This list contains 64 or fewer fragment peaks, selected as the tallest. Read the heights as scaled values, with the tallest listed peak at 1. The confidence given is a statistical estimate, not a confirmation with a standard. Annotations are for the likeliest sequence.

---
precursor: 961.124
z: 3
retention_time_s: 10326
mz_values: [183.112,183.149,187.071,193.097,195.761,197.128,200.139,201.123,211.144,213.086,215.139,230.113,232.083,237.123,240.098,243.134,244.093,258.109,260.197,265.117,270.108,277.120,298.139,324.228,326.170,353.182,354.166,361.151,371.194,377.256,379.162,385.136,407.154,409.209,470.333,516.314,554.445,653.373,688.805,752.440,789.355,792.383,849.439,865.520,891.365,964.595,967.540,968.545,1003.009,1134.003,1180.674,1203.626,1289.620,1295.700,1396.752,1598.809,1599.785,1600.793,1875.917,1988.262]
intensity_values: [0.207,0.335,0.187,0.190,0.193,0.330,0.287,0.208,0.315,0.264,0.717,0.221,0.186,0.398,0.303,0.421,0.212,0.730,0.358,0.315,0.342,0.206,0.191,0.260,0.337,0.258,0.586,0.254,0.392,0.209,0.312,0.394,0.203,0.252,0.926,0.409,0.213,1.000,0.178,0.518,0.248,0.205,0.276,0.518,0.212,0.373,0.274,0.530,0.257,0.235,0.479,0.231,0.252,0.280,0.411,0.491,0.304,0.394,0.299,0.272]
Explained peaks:
- 516.31: y4
- 653.37: y5
- 752.44: y6
- 865.52: y7
- 964.60: y8
- 1180.67: y10
- 1295.70: y11
- 1396.75: y12
- 1598.81: y14
- 258.11: b2
- 371.19: b3
- 240.10: b2-H2O
- 353.18: b3-H2O
- 354.17: b3-NH3
- 891.37: b8-NH3
- 230.11: a2
- 244.09: internal GEG
- 407.15: internal GEGY
First choice: QELMGEGYVFESDTDSEVLVHLIDR, 90%
Modified residues: none; Molecular formula: C125H193N31O45S; Monoisotopic mass: 2880.3488 Da; Bond coverage: 11 of 24; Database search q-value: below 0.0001

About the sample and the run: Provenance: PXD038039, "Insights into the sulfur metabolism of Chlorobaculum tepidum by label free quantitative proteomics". Sample organism: Chlorobaculum tepidum TLS. The sample: material: whole cell lysate; time: 20 hours post incubation. Protein cleavage by trypsin. Which fragmentation method? HCD.